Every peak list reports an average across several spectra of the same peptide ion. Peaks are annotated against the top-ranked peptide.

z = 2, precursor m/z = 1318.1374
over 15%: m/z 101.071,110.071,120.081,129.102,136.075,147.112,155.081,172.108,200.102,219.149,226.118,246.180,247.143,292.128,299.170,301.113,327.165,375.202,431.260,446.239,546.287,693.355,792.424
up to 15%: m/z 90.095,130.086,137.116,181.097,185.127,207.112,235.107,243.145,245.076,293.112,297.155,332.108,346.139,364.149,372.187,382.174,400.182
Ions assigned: 101.071 = Imm-Q; 120.081 = Imm-F; 129.102 = y1-H2O; 130.086 = y1-NH3; 136.075 = Imm-Y; 147.112 = y1; 172.108 = int QA-CO; 200.102 = int QA; 207.112 = int AY-CO; 219.149 = a2; 235.107 = int AY; 243.145 = int NK; 245.076 = int DE; 246.180 = y2; 247.143 = b2; 292.128 = int YQ; 293.112 = int YE; 299.170 = int VQA; 301.113 = int N(deam)GGA; 332.108 = int SDE; 346.139 = int YEA-H2O; 364.149 = int YEA; 375.202 = b3; 431.260 = y5; 446.239 = b4; 546.287 = y6; 693.355 = y7; 792.424 = y8
Ranked matches:
1. FVQAYQSDEVYEAANKVFN(deam)GGAVK (0.90)
Modified residues: deamidation on N19
Monoisotopic mass: 2634.2602 Da
Explained intensity: 85%
Organism: Escherichia coli

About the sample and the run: Sample organism: Escherichia coli. MS/MS fragmentation: HCD.